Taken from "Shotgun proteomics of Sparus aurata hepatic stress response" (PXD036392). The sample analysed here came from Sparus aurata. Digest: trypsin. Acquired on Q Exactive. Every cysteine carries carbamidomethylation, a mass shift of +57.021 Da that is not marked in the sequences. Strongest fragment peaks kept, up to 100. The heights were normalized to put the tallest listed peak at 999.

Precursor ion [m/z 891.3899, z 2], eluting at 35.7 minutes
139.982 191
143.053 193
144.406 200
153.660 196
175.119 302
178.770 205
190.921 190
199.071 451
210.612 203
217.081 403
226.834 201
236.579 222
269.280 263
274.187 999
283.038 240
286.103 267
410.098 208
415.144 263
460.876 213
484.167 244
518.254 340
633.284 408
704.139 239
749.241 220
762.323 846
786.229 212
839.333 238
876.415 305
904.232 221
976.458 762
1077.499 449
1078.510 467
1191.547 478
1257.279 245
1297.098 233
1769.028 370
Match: ESSESANTTIEDEDVR (prob. 99%)
Mods: none
Elemental formula: C69H112N20O35
Matched intensity: 55%
Protein: calcium/calmodulin-dependent protein kinase (camk2d1, A0A671Y6M3)
Location: 363-378
Organism: Sparus aurata
Neutral mass: 1780.765 Da
Peak labels: 175.119 -> y1 | 199.071 -> b2-H2O | 217.081 -> b2 | 274.187 -> y2 | 286.103 -> b3-H2O | 415.144 -> b4-H2O | 518.254 -> y4 | 633.284 -> y5 | 762.323 -> y6 | 976.458 -> y8 | 1077.499 -> y9 | 1078.510 -> y9 iso1 | 1191.547 -> y10